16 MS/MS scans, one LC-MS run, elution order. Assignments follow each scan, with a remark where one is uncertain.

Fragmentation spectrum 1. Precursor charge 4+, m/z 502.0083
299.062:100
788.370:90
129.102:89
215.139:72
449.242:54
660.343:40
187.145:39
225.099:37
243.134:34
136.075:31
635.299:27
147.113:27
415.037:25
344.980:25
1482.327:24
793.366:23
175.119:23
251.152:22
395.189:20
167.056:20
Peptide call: LETSKKDEPAIASGESQSK
ID confidence: probable, 90%
Next best: -
Elemental formula: C83H141N23O34
Mass error: +1.5 ppm
Share of listed intensity explained: 33%
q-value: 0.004
Protein: Uncharacterized protein (LOC101258335, A0A3Q7FDW1)
Observed mass: 2004.004 Da
Fragment ions: y1-H2O 129.102; y1 147.113; a2 215.139; b2 243.134; y6 635.299; y8 793.366

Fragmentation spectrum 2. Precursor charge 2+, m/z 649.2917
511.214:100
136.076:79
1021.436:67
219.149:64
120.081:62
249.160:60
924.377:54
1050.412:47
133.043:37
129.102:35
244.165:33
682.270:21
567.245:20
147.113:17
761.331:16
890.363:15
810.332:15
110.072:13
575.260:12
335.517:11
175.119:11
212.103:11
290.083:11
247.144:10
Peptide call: LYPNQDSSMDK
ID confidence: secure, 98%
Next best: -
Elemental formula: C54H84N14O21S
Mass error: +2.5 ppm
Share of listed intensity explained: 58%
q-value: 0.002
Protein: peroxidase (A0A3Q7G7T0)
Observed mass: 1296.569 Da
Fragment ions: y1-H2O 129.102; imm. Y 136.076; y1 147.113; int PN 212.103; a2 249.160; y9^2 511.214; y5 567.245; y6 682.270; y7 810.332; y8 924.377; y9 1021.436

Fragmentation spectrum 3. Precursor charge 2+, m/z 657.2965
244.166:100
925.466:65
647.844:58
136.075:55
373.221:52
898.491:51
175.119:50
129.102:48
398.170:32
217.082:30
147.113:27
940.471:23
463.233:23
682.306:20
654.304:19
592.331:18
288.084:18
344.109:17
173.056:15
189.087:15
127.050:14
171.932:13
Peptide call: GDDTPDDSPAVPK
ID confidence: probable, 90%
Next best: -
Elemental formula: C54H84N14O24
Mass error: +0.1 ppm
Share of listed intensity explained: 39%
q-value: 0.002
Protein: RIN4 pathogenic type III effector avirulence factor Avr cleavage site domain-containing protein (LOC101260623, A0A3Q7JE92)
Observed mass: 1312.578 Da
Fragment ions: y1-H2O 129.102; y1 147.113; b2 173.056; y2 244.166; b3 288.084; y9^2 463.233; y9 925.466

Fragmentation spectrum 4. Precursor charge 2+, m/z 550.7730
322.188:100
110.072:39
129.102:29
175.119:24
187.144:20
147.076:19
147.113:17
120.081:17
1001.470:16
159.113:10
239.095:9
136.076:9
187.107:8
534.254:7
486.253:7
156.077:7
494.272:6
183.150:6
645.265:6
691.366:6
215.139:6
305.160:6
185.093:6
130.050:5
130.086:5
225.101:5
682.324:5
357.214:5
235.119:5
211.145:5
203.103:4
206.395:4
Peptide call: VSEQYHPIQ
ID confidence: probable, 90%
Next best: -
Elemental formula: C49H73N13O16
Mass error: +1.5 ppm
Share of listed intensity explained: 28%
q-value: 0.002
Observed mass: 1099.531 Da
Fragment ions: imm. H 110.072; y1-NH3 130.050; imm. Y 136.076; y1 147.076; a2 159.113; b2 187.107; y3 357.214; y4 494.272; y8 1001.470

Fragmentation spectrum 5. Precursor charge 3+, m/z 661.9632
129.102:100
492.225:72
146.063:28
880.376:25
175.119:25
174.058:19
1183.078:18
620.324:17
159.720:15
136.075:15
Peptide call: (ac)-MNSSTNKDTEDVKGMER
ID confidence: probable, 90%
Next best: -
Elemental formula: C77H130N24O33S2
Mass error: +0.2 ppm
Share of listed intensity explained: 48%
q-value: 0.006
Protein: Uncharacterized protein (LOC109119614, K4BD92)
Observed mass: 1982.868 Da
Fragment ions: a1 146.063; b1 174.058; y1 175.119; y4 492.225; y5 620.324

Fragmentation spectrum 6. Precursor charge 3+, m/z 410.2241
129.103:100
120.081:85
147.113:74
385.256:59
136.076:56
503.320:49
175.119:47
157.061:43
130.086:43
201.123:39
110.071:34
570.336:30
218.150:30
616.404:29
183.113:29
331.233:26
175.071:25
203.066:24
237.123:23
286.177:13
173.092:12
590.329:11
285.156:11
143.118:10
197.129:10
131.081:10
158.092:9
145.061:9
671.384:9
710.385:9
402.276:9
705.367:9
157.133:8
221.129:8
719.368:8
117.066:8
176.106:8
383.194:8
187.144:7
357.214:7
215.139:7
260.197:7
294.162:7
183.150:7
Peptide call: no reliable match
Observed mass: 1227.650 Da

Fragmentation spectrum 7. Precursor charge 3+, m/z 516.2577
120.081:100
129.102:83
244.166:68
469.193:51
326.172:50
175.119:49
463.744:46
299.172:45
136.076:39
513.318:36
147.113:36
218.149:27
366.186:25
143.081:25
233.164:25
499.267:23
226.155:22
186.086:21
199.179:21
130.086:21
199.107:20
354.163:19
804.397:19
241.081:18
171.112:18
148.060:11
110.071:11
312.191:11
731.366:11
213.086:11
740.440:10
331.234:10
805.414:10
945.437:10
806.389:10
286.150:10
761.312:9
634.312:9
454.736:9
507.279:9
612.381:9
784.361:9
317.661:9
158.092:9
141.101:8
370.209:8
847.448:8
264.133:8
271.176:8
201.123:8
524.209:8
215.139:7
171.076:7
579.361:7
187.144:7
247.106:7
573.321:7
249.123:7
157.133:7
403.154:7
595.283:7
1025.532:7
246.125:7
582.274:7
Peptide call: no confident match
Observed mass: 1545.751 Da

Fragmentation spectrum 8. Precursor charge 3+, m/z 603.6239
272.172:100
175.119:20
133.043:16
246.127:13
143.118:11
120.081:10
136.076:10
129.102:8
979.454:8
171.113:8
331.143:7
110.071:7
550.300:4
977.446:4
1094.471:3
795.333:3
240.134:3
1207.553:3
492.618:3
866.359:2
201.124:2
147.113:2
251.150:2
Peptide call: VAC(cam)LDDNEAHLALDPR
ID confidence: favoured, 70%
Next best: something unlisted (outside chance, 30%)
Observed mass: 1807.850 Da
Fragment ions: imm. H 110.071; imm. C(cam) 133.043; a2 143.118; b2 171.113; y1 175.119; int HL 251.150; y2 272.172; b3 331.143

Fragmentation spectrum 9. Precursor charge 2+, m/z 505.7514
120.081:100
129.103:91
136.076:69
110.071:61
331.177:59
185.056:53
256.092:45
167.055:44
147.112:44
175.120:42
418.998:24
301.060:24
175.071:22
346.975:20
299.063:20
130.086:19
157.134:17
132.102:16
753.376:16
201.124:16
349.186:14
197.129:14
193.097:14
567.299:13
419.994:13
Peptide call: no confident match
Observed mass: 1009.488 Da

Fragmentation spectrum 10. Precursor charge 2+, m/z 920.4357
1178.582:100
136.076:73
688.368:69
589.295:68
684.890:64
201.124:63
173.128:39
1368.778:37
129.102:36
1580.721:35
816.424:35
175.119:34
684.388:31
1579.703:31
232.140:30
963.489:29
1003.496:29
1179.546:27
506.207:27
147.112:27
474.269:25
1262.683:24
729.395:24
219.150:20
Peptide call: no reliable match
Observed mass: 1838.857 Da

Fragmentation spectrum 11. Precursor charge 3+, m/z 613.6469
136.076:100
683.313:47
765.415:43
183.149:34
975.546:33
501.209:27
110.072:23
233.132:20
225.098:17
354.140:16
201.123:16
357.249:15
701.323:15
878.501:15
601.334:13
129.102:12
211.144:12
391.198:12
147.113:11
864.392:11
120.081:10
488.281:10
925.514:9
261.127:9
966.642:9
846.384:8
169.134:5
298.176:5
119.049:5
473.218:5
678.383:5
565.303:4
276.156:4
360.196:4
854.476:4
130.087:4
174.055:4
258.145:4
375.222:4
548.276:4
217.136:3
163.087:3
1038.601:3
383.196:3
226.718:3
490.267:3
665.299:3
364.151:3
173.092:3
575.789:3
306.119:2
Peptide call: no reliable match
Observed mass: 1837.919 Da

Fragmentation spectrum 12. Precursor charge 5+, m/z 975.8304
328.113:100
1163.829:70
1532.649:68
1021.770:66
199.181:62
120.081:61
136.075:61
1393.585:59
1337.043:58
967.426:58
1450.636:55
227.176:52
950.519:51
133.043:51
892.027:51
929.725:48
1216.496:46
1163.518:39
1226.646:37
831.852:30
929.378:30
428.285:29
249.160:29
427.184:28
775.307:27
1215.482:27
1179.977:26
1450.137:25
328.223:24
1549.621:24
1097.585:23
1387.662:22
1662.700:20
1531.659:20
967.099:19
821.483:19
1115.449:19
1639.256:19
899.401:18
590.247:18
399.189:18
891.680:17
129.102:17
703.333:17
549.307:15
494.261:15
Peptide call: not identified
Observed mass: 4874.116 Da

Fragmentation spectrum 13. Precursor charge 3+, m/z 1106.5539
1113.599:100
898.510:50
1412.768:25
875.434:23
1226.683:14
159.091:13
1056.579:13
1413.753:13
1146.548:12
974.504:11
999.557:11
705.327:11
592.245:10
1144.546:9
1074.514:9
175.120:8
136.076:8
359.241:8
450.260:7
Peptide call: none found
Observed mass: 3316.640 Da

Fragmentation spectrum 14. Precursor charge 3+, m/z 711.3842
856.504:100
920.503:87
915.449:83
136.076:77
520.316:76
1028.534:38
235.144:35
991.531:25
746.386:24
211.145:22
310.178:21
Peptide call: FRPGWDVGILAPM(ox)LQFLR
ID confidence: uncertain, 60%
Next best: something unlisted (uncertain, 40%)
Observed mass: 2131.131 Da
Fragment ions: int PM(ox)LQFL 746.386; y7-CH4SO 856.504; b8 915.449; y7 920.503; y8 991.531; b9 1028.534

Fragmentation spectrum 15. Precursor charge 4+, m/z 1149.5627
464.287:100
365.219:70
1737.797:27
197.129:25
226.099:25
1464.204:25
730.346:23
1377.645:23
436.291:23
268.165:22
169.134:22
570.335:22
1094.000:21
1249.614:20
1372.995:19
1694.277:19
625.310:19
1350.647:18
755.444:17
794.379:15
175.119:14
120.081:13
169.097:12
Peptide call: unidentified
Observed mass: 4594.222 Da

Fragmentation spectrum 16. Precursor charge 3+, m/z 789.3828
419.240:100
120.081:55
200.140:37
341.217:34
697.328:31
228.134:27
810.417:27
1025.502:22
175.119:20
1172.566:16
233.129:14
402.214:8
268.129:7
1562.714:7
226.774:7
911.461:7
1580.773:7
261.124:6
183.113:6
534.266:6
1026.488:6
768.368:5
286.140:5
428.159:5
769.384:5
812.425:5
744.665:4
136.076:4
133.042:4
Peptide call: no confident match
Observed mass: 2365.127 Da

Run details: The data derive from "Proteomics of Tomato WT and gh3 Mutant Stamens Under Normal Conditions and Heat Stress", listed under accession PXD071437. The specimen is from Solanum lycopersicum. The protease used was trypsin. The instrument was Q Exactive.